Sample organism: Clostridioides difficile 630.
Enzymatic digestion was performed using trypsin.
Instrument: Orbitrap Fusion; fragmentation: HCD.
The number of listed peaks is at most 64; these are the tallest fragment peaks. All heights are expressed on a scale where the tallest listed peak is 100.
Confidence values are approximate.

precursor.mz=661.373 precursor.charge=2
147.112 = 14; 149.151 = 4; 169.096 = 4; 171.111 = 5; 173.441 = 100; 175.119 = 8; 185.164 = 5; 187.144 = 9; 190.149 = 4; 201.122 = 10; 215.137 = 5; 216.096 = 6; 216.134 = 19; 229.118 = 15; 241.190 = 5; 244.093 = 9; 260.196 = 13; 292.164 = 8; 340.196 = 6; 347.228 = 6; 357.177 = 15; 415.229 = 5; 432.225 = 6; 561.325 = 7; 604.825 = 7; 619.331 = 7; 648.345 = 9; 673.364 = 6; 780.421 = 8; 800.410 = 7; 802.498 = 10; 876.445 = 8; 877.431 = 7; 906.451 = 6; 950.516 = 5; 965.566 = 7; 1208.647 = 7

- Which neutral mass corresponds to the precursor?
  First m/z − 1.00728, then × 2: 1320.731 Da.

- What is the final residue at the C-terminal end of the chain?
  L/I (leucine or isoleucine).

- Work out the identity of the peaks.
  y2 = 260.196 | y3 = 347.228 | y5 = 561.325 | y7 = 802.498 | y8 = 965.566 | y10 = 1208.647 | y10²⁺ = 604.825 | b2 = 229.118 | b3 = 357.177 | b7 = 876.445 | a2 = 201.122

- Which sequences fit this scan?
  #1 IDQYKIDVSKI: almost certain, 99%

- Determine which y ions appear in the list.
  y2, y3, y5, y7, y8 and y10.

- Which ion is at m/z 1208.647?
  The annotation at m/z 1208.647 is y10, which stands for the last 10 residues (DQYKIDVSKI), charge 1+.